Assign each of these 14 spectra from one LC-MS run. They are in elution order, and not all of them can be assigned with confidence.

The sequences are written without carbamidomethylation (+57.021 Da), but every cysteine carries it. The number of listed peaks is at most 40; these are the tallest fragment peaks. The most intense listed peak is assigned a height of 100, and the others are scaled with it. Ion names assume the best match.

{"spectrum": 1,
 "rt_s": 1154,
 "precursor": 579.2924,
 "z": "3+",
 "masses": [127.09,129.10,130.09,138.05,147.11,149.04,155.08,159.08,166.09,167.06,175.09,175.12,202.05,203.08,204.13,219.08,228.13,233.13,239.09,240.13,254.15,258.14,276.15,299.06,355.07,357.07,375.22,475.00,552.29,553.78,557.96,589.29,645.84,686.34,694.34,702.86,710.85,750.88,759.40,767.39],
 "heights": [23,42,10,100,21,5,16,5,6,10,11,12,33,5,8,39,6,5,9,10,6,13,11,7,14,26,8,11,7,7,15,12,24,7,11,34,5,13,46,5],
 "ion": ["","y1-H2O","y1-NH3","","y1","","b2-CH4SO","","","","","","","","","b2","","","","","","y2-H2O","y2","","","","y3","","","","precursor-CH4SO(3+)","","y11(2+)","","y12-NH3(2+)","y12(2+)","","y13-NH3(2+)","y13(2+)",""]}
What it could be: {"AM[Oxidation]INSTNAEREKVEK": 0.90}
Theoretical neutral mass: 1734.8570 Da | Precursor mass error: -1.0 ppm | Source protein: 5-methyltetrahydrofolate:corrinoid/iron-sulfur protein co-methyltransferase (acsE, Q46389) | Location: 93-107 | Measured neutral mass: 1734.855 Da

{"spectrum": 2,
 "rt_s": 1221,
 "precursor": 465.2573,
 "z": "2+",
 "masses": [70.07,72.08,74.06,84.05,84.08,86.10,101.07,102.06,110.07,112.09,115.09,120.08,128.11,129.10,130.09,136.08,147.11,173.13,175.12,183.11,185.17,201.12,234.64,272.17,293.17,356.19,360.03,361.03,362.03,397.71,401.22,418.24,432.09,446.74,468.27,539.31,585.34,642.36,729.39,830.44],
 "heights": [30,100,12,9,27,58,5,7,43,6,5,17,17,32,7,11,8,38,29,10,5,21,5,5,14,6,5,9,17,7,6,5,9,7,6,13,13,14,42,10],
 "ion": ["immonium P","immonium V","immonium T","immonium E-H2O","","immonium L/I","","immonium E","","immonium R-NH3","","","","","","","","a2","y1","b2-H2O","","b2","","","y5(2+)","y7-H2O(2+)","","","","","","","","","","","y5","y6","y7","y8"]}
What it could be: {"VTSGPALER": 0.99}
Theoretical neutral mass: 928.4978 Da | Precursor mass error: +2.4 ppm | Measured neutral mass: 928.500 Da

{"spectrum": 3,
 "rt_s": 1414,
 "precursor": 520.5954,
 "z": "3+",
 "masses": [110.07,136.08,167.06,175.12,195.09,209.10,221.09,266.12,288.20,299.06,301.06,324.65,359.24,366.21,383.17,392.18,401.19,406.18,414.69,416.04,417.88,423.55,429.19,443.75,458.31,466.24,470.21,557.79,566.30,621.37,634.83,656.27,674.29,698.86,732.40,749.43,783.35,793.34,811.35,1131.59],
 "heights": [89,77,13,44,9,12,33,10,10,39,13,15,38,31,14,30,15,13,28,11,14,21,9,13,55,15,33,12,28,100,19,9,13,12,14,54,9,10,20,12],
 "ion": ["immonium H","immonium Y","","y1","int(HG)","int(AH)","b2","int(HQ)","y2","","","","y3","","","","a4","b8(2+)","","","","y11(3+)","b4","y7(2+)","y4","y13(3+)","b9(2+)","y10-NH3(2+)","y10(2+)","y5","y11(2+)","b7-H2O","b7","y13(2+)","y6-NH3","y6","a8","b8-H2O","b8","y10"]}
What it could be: {"YGAHGTSHQYVALR": 0.99}
Theoretical neutral mass: 1558.7641 Da | Precursor mass error: +0.2 ppm | Measured neutral mass: 1558.764 Da

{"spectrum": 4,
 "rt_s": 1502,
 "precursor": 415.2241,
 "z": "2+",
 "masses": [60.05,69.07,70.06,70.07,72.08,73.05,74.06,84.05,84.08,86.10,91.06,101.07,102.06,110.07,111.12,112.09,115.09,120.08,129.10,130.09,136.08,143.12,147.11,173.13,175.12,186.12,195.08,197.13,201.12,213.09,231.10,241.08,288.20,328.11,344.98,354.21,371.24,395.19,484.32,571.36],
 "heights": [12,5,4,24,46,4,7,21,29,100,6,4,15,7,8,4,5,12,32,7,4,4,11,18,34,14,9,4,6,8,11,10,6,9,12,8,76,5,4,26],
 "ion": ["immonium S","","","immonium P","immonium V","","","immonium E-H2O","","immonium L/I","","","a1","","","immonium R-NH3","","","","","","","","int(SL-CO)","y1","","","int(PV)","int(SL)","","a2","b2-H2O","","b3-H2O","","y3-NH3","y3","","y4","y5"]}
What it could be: {"EESLPVR": 0.99}
Theoretical neutral mass: 828.4341 Da | Precursor mass error: -0.6 ppm | Measured neutral mass: 828.434 Da

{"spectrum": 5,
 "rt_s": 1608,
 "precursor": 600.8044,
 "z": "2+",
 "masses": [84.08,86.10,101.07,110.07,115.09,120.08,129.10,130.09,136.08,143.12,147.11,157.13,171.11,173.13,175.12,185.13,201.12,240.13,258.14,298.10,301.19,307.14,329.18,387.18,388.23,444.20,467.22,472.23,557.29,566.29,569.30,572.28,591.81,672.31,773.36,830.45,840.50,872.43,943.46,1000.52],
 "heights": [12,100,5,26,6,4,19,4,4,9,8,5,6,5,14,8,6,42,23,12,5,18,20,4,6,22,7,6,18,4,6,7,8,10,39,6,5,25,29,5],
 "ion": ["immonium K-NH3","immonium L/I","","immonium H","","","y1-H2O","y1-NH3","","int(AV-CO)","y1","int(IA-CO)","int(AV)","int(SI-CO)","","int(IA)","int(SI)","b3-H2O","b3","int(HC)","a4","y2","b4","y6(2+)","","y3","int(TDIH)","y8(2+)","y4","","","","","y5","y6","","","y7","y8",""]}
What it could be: {"GSIAVTDIHCK": 0.99}
Theoretical neutral mass: 1199.5969 Da | Precursor mass error: -2.2 ppm | Measured neutral mass: 1199.594 Da

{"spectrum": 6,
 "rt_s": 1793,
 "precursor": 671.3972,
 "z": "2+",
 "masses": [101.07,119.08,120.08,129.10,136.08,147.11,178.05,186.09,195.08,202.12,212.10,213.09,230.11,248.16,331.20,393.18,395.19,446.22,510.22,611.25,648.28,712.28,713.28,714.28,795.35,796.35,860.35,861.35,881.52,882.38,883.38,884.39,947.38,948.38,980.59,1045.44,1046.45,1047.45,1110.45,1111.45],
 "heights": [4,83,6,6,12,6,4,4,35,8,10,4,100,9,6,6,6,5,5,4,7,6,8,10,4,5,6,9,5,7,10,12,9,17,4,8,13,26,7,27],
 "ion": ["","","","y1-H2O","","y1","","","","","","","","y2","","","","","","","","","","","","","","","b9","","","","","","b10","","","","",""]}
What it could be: {"GIRPGSTLVVNTK": 0.90}
Theoretical neutral mass: 1340.7776 Da | Precursor mass error: +1.7 ppm | Measured neutral mass: 1340.780 Da

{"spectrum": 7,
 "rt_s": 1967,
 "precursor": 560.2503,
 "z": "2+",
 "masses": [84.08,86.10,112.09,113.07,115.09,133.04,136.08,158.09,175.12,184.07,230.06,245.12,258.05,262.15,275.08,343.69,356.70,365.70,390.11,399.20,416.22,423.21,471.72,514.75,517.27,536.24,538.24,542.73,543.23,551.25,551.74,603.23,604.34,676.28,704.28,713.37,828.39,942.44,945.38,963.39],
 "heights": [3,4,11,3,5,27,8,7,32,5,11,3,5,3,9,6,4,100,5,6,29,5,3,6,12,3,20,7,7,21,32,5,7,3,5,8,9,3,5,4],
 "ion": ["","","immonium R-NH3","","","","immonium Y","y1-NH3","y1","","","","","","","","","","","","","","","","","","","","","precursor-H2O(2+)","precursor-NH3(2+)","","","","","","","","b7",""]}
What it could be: {"YEFNNNYR": 0.55}
Measured neutral mass: 1118.486 Da

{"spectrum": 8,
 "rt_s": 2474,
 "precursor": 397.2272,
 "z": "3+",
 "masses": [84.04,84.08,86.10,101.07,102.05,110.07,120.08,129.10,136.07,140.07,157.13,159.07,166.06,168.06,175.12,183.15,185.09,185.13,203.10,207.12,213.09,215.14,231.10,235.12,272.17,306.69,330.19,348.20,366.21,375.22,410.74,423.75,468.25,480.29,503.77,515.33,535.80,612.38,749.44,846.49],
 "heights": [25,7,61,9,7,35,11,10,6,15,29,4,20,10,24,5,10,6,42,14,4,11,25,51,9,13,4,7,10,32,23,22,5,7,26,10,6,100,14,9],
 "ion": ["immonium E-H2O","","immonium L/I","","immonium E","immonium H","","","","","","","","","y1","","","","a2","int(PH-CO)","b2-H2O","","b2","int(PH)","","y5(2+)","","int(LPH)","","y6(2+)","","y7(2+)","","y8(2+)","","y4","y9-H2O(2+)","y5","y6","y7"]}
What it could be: {"TELPHPNLLR": 0.99}
Theoretical neutral mass: 1188.6615 Da | Precursor mass error: -1.5 ppm | Source protein: Pyridinium-3,5-bisthiocarboxylic acid mononucleotide nickel insertion protein (larC, Q2RFJ5) | Location: 222-231 | Measured neutral mass: 1188.660 Da

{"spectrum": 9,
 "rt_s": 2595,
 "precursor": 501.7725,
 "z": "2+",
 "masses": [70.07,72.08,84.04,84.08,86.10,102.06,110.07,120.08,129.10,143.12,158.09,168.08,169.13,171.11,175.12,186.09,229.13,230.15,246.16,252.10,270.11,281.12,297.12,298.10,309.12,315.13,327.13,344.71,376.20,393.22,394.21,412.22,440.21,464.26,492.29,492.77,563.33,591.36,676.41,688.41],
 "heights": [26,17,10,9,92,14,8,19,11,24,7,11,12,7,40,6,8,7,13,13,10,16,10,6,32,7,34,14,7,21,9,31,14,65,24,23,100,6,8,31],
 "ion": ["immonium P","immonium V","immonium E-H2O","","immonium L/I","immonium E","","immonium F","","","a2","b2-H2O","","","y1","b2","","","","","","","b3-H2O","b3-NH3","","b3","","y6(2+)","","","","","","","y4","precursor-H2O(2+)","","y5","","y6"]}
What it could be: {"QGEPVGFLR": 0.99}
Theoretical neutral mass: 1001.5294 Da | Precursor mass error: +1.0 ppm | Measured neutral mass: 1001.530 Da

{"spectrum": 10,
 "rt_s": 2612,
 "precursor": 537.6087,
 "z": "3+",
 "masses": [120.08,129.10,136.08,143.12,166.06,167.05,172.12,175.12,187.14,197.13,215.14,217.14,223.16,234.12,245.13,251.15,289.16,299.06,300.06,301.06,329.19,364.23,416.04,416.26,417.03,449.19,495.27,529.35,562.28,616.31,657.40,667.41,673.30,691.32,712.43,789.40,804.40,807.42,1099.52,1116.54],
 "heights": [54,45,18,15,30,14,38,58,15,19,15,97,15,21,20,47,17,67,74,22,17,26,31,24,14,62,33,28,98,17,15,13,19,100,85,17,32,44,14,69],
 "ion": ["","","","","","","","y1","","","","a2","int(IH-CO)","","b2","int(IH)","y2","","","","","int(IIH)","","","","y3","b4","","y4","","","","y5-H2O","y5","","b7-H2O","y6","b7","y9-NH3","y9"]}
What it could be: {"MIIHPSQIEICNR": 0.99}
Theoretical neutral mass: 1609.8069 Da | Precursor mass error: -1.6 ppm | Source protein: Citrate lyase (Moth_0400, Q2RLF5) | Location: 220-232 | Measured neutral mass: 1609.804 Da

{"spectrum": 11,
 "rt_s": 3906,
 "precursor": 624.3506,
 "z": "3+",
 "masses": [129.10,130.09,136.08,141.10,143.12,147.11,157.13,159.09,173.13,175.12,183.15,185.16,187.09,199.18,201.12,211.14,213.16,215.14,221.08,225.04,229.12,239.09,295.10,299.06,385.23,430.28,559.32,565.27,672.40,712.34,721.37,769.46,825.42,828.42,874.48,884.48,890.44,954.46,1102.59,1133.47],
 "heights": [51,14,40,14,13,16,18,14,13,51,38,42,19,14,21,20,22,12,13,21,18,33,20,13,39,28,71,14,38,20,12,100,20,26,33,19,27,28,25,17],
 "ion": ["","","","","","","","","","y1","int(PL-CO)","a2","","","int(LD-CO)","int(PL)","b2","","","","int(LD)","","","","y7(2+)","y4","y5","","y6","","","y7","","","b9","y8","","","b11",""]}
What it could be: {"IVALHDGPALDPLEAAIR": 0.90}
Theoretical neutral mass: 1870.0312 Da | Precursor mass error: -0.7 ppm | Measured neutral mass: 1870.030 Da

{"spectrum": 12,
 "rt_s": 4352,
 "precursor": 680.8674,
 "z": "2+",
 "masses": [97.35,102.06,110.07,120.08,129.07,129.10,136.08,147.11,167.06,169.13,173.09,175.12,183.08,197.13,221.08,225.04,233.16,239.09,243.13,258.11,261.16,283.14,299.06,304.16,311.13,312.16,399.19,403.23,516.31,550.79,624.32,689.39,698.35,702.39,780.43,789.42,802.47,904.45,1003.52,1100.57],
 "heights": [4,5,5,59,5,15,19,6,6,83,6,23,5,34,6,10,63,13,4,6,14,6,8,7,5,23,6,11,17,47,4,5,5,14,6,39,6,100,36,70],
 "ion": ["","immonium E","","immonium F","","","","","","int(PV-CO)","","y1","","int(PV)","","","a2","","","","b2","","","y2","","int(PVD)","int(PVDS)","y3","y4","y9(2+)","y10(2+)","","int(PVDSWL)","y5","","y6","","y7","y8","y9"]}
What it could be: {"LFPVDSWLVER": 0.99}
Theoretical neutral mass: 1359.7187 Da | Precursor mass error: +1.1 ppm | Measured neutral mass: 1359.720 Da

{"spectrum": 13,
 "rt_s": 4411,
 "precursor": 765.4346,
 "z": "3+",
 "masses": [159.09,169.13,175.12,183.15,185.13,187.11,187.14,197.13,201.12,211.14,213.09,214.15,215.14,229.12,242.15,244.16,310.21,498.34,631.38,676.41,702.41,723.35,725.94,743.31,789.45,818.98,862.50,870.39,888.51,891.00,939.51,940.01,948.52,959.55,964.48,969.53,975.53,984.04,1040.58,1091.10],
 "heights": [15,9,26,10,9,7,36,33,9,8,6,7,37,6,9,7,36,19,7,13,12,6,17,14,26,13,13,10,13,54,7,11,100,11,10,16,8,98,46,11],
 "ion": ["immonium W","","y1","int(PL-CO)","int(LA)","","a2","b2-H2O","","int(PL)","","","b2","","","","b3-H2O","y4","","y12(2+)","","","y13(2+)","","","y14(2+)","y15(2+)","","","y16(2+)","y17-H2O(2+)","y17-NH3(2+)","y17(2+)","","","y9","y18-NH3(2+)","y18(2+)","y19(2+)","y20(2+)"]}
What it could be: {"LTLADGSWVLLRPSGTEPLLR": 0.99}
Theoretical neutral mass: 2293.2794 Da | Precursor mass error: +1.1 ppm | Measured neutral mass: 2293.282 Da

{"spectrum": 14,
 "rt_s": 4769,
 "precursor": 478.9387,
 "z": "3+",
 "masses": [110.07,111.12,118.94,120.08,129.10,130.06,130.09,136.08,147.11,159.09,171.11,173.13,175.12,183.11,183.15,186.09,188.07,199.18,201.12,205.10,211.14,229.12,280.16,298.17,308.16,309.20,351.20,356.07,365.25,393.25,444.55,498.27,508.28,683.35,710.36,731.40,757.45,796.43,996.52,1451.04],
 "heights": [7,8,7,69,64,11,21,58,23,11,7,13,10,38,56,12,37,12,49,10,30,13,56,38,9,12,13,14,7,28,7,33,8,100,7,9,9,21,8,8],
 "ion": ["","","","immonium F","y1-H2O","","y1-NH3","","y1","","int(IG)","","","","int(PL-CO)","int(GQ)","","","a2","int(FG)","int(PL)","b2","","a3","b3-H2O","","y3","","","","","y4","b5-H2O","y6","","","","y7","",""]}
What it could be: {"EVPLSLIGQFGFK": 0.99}
Theoretical neutral mass: 1433.7919 Da | Precursor mass error: +1.7 ppm | Measured neutral mass: 1433.794 Da

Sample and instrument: The sample was sourced from Moorella thermoacetica ATCC 39073. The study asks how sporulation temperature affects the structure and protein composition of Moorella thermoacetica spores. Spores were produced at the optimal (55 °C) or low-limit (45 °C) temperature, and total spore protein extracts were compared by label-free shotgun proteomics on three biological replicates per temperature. Spores lysed by bead beating, proteins given a short SDS-PAGE migration and in-gel trypsin digestion; nanoLC C18 75-min gradient on a Q Exactive Plus, data-dependent HCD, label-free spectral counting. Protease: trypsin. Measured on Exactive Plus (HCD).